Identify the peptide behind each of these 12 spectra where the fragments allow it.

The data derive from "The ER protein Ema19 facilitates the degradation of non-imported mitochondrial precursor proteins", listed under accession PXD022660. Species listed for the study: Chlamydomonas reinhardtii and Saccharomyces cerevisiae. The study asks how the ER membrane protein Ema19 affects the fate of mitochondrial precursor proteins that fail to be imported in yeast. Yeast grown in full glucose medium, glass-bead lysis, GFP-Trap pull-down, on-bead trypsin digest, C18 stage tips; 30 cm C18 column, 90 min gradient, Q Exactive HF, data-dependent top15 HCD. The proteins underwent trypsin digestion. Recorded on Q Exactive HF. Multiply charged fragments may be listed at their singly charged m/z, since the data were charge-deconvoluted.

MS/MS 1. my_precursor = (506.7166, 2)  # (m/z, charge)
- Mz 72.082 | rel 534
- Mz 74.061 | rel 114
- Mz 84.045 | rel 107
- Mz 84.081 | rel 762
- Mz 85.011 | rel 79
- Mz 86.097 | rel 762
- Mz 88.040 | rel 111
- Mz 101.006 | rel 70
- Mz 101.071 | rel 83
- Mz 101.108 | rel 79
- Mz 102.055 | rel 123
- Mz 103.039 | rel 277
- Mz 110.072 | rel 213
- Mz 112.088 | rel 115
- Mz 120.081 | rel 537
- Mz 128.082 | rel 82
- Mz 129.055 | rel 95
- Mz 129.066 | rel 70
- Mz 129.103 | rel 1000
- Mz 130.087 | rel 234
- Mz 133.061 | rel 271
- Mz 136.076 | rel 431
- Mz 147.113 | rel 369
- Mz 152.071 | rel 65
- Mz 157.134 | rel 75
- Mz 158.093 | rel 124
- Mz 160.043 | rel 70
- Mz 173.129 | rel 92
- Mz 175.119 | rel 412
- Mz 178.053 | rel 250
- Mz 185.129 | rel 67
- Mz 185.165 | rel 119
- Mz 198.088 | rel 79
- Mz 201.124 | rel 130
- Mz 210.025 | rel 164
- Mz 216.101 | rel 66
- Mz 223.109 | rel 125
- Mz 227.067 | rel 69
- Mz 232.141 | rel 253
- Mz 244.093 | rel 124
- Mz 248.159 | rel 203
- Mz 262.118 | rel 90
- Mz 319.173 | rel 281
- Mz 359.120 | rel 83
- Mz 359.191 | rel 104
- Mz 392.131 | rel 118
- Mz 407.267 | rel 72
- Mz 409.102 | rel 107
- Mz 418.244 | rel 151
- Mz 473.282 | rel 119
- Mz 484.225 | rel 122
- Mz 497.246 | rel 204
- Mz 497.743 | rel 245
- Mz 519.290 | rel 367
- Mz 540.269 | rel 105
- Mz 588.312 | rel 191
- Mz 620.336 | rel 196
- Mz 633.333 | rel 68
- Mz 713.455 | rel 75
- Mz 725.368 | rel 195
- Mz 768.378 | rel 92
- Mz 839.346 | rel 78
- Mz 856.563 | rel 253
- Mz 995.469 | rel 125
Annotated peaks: nothing assigned
Candidates: none found

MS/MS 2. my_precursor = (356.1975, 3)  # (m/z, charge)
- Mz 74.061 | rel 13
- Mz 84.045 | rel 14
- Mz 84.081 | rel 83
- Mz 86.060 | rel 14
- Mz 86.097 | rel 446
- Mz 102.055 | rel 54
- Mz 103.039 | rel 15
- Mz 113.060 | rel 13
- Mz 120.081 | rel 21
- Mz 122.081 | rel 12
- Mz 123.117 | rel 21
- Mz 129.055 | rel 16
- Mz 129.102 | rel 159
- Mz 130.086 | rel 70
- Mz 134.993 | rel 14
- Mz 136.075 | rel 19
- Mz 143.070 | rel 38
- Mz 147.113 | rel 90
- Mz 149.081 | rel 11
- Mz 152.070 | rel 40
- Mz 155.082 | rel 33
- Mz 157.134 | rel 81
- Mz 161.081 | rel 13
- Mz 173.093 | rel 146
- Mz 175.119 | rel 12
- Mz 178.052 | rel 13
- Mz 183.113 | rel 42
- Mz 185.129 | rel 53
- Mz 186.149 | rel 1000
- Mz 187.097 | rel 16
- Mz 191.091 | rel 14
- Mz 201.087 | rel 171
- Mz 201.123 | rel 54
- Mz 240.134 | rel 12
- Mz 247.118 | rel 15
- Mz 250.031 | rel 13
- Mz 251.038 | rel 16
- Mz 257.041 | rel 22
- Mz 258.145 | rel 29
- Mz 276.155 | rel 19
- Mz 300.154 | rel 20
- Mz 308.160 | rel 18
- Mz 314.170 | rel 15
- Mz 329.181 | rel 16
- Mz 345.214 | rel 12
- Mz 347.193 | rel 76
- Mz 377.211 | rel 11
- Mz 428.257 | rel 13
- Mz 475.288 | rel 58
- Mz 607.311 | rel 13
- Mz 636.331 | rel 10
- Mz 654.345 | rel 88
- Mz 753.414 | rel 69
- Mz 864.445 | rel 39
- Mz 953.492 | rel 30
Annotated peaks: nothing assigned
Candidates: no peptide assigned

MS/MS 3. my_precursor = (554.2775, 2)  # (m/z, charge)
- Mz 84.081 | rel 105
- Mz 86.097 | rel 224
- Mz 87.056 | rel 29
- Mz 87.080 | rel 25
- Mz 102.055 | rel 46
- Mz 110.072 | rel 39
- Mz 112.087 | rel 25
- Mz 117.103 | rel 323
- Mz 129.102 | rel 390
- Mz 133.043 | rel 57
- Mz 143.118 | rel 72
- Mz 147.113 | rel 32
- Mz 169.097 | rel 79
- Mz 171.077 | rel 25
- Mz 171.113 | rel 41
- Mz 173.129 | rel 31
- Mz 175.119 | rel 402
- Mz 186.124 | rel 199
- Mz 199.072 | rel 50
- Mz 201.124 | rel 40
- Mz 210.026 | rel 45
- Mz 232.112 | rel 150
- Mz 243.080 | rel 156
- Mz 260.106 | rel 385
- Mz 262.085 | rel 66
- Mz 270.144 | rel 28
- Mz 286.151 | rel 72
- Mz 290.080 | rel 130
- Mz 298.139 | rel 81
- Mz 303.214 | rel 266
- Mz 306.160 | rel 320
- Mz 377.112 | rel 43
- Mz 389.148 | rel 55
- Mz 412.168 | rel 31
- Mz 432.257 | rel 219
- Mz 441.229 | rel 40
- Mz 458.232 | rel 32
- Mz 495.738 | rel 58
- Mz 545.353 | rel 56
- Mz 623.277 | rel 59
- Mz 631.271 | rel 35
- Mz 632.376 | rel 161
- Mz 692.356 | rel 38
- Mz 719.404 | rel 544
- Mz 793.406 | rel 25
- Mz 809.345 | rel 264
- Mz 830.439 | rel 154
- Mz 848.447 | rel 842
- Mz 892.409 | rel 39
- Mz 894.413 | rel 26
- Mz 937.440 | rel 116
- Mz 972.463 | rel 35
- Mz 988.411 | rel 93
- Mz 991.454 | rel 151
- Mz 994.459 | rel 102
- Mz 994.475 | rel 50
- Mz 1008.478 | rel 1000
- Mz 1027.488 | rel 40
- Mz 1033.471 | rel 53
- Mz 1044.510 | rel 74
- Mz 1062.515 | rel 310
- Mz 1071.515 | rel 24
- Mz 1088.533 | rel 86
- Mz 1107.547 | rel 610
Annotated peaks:
1008.48	y8
848.45	y7
1107.55	precursor
719.40	y6
175.12	y1
260.11	b2
303.21	y2
86.10	Imm-L/I
432.26	y3
632.38	y5
830.44	y7-H2O
991.45	y8-NH3
232.11	a2
290.08	C[Carbamidomethyl]E internal
84.08	Imm-K-NH3
262.09	C[Carbamidomethyl]E-CO internal
495.74	y8-H2O++
133.04	Imm-C(cam)
389.15	b3
102.06	Imm-E
377.11	C[Carbamidomethyl]ES internal
201.12	SI internal
173.13	SI-CO internal
112.09	Imm-R-NH3
Candidates:
- VC[Carbamidomethyl]ESSIEKR [good, 90%]

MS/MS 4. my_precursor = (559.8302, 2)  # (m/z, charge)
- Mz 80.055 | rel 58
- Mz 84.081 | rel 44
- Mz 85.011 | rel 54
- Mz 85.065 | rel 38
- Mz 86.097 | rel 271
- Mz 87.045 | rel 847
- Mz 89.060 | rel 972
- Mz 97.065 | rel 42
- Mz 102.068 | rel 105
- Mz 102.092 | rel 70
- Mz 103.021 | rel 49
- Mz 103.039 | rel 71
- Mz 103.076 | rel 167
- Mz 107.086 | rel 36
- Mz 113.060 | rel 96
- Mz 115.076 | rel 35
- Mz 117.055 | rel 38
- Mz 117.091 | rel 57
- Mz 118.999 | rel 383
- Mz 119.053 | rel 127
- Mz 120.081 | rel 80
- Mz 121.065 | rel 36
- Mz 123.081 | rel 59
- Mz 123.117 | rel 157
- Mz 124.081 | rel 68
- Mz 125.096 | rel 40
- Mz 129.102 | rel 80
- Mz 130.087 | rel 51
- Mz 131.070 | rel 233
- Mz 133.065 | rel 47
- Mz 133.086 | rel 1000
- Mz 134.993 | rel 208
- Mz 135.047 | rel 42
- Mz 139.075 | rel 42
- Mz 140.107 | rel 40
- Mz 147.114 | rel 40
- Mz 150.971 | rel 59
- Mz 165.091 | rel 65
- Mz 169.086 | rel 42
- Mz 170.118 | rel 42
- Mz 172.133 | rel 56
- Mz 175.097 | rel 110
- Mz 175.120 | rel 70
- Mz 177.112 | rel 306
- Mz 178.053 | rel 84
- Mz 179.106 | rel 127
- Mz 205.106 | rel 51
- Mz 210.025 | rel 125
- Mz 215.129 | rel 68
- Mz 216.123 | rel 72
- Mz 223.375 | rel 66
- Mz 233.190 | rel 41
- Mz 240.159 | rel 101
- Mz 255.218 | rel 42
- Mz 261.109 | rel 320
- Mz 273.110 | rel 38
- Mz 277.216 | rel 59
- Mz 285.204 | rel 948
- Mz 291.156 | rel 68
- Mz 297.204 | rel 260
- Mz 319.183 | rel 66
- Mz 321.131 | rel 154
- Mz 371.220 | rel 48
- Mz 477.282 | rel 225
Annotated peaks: nothing assigned
Candidates: not identified

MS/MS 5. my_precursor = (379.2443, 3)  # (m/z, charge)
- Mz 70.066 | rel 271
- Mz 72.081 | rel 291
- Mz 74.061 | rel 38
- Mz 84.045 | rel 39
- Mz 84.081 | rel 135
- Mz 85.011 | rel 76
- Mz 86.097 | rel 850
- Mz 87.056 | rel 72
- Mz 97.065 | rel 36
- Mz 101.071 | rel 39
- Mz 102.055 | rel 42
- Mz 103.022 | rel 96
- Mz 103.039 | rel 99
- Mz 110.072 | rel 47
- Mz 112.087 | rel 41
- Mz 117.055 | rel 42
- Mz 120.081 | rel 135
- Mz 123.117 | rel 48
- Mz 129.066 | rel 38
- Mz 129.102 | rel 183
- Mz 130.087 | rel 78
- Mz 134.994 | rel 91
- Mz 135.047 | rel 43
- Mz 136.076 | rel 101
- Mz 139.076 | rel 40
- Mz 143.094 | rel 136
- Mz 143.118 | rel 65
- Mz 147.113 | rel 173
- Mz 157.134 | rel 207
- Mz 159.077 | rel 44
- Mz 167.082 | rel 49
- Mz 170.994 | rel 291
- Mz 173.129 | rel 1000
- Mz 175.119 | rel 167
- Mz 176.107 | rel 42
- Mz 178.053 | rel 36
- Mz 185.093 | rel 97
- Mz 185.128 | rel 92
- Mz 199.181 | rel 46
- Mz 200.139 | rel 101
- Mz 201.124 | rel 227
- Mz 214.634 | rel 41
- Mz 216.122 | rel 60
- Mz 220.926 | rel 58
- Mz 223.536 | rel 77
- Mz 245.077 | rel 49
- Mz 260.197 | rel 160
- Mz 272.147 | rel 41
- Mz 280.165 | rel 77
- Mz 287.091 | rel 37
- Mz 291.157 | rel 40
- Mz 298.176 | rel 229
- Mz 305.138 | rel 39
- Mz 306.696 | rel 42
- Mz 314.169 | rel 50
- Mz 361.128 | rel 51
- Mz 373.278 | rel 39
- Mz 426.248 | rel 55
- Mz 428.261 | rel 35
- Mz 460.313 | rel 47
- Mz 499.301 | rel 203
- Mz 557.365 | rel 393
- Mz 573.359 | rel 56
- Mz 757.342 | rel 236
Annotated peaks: nothing assigned
Candidates: unidentified

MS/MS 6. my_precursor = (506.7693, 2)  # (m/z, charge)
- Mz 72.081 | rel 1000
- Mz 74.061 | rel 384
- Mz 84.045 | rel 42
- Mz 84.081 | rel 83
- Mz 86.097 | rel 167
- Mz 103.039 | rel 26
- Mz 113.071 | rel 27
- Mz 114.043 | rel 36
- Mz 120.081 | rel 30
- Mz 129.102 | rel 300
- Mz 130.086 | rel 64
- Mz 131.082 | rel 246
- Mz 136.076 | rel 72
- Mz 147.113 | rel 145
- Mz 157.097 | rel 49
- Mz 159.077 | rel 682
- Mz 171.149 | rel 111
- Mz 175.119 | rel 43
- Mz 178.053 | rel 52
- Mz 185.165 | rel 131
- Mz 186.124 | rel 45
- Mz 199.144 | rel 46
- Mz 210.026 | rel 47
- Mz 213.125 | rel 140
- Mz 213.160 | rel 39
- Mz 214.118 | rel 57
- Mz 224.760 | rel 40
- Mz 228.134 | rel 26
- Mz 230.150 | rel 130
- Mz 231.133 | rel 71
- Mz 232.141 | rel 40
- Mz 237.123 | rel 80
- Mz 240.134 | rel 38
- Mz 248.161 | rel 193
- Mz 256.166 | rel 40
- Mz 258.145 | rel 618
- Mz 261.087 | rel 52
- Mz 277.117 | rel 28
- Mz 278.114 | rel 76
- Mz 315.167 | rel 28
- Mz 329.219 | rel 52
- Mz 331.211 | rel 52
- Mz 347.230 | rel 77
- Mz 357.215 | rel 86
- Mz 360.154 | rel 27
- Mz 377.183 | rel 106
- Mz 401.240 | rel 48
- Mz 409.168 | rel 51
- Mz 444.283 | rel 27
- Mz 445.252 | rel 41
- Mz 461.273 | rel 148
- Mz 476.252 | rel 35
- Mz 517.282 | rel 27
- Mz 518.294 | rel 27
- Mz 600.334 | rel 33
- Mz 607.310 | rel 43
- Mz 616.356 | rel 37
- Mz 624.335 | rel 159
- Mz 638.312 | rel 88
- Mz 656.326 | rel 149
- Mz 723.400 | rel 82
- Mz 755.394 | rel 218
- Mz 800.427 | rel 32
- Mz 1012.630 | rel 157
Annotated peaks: nothing assigned
Candidates: no reliable match

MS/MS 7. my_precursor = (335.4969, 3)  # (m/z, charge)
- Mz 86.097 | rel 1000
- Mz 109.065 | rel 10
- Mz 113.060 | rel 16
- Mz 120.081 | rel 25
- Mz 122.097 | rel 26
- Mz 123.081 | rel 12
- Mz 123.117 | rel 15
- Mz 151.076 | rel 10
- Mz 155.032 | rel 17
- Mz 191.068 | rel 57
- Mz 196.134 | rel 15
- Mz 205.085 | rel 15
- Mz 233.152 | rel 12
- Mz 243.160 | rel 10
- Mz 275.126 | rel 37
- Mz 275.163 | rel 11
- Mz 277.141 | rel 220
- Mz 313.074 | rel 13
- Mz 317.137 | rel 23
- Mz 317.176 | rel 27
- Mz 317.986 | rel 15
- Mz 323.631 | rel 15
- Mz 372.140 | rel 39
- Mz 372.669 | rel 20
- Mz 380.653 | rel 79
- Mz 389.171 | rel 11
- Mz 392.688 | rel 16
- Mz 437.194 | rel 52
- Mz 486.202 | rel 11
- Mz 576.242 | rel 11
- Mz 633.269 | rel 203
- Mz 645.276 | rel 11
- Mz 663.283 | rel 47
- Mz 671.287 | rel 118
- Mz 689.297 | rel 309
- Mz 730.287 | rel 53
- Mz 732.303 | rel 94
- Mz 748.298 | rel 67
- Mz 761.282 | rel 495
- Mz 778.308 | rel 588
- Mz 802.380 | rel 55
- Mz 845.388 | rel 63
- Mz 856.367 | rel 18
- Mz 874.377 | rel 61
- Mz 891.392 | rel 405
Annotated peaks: nothing assigned
Candidates: unassigned

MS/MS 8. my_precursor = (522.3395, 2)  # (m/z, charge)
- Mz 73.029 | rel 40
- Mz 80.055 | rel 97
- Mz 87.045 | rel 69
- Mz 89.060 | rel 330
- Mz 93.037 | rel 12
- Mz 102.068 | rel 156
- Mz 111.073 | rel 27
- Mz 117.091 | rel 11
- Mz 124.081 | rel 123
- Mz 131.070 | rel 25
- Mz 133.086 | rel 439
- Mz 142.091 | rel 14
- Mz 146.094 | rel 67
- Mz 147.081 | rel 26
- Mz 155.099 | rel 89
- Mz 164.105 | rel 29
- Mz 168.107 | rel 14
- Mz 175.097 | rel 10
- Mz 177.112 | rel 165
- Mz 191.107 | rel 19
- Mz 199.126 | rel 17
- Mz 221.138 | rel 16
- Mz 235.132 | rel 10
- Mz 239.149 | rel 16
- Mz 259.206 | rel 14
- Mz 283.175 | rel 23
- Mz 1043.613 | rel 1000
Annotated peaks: nothing assigned
Candidates: unassigned

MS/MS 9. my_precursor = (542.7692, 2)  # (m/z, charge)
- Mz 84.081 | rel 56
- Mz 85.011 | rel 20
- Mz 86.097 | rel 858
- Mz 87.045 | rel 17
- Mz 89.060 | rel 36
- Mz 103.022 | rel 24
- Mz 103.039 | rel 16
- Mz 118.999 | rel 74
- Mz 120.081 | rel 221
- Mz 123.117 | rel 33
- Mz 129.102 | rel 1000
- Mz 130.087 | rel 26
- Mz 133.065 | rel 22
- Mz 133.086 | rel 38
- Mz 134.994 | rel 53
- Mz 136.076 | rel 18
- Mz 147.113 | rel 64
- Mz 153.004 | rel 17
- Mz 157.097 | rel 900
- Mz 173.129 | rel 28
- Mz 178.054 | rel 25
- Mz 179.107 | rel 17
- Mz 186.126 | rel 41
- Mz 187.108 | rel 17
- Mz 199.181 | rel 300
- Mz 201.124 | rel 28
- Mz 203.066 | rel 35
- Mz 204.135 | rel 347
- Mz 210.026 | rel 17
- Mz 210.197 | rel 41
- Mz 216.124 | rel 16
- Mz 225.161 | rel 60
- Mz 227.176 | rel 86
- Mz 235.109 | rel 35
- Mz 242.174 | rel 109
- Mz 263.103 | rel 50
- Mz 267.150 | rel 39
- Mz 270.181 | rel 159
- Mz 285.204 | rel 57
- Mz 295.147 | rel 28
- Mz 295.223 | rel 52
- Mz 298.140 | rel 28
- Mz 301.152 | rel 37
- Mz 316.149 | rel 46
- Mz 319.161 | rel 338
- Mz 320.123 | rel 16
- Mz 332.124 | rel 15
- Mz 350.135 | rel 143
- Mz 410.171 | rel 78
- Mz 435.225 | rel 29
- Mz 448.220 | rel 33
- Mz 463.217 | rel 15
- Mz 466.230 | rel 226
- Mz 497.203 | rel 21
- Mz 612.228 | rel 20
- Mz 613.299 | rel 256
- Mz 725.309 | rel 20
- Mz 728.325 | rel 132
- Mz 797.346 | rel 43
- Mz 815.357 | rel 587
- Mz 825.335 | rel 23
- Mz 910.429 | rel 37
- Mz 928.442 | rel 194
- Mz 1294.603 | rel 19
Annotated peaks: nothing assigned
Candidates: no reliable match

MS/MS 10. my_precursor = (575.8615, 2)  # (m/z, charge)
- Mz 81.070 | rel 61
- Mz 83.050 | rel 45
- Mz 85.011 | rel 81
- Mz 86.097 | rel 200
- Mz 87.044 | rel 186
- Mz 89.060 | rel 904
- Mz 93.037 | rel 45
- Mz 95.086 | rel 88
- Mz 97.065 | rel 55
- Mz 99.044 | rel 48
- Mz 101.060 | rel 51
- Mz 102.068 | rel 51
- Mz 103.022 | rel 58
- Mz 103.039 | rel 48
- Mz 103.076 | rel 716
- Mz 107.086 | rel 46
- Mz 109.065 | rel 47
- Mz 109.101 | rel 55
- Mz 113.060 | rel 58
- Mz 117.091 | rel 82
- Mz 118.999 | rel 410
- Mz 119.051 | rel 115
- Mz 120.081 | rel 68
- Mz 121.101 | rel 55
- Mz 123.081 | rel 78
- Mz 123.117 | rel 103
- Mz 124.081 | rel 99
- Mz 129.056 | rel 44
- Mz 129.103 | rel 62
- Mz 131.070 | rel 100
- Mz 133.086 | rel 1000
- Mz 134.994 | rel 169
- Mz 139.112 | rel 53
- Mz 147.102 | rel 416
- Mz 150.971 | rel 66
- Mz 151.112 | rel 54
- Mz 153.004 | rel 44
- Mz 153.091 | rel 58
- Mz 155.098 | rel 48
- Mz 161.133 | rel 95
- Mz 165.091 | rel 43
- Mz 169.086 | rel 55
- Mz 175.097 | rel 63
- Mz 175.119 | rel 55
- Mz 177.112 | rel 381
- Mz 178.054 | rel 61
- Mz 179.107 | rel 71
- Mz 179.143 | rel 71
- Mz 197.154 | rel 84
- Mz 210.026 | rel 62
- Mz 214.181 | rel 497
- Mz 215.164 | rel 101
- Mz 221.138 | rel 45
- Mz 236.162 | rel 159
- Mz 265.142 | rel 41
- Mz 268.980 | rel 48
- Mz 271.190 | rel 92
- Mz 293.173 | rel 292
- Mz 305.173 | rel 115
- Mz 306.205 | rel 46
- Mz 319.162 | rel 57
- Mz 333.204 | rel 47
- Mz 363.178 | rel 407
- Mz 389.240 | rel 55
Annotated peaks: nothing assigned
Candidates: unassigned

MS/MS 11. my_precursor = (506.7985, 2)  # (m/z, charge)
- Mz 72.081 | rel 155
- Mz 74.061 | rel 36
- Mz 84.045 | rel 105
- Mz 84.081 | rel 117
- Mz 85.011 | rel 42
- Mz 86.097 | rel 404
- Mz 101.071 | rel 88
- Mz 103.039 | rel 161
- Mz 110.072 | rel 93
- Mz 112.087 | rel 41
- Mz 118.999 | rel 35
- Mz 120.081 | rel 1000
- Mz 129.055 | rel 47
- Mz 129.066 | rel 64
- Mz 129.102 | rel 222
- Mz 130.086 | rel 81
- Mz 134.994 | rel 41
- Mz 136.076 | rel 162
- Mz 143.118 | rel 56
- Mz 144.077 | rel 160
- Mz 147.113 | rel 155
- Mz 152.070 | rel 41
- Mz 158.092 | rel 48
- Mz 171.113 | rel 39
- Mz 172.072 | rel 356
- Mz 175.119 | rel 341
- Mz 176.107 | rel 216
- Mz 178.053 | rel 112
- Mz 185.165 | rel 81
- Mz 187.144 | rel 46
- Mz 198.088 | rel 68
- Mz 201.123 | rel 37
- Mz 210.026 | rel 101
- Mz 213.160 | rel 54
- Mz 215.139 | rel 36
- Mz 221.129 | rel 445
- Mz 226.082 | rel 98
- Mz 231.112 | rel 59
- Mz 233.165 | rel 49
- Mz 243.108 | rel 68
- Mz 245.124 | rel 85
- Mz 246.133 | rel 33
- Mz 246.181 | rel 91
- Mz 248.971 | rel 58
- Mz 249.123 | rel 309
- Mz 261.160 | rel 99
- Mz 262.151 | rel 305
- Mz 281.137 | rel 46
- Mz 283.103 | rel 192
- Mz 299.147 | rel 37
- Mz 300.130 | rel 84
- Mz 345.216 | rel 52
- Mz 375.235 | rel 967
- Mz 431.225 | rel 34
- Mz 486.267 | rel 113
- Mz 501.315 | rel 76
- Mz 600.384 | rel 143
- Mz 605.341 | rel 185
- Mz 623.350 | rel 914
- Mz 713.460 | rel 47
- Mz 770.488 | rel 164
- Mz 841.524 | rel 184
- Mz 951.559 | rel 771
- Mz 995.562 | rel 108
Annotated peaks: nothing assigned
Candidates: no reliable match

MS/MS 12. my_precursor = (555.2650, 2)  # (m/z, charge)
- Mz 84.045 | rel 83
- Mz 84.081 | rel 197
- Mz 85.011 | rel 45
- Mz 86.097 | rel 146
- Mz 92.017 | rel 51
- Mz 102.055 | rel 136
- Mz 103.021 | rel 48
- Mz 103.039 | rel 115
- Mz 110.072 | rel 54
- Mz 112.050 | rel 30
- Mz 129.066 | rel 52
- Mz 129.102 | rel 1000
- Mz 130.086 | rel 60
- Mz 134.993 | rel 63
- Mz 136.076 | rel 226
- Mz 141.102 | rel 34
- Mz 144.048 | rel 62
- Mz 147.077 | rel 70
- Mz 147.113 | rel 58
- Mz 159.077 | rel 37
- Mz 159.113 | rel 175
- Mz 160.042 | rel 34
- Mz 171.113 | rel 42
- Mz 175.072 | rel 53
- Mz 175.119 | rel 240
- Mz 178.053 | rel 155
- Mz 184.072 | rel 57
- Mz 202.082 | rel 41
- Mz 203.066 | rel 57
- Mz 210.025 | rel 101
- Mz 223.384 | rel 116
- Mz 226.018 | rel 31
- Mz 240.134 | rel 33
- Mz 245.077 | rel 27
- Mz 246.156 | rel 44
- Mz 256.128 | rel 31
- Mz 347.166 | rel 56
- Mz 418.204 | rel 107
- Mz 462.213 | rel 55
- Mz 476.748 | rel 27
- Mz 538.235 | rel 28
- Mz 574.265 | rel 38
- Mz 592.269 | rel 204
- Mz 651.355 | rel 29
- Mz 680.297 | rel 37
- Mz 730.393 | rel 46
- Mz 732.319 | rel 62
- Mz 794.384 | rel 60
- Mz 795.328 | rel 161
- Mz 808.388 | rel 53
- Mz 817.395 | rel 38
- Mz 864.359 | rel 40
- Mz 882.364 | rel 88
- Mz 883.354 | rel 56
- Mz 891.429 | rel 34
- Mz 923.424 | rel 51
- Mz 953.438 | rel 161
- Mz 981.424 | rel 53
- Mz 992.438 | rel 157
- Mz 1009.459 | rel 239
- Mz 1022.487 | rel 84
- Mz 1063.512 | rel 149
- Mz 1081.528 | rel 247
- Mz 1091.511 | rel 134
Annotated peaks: nothing assigned
Candidates: no confident match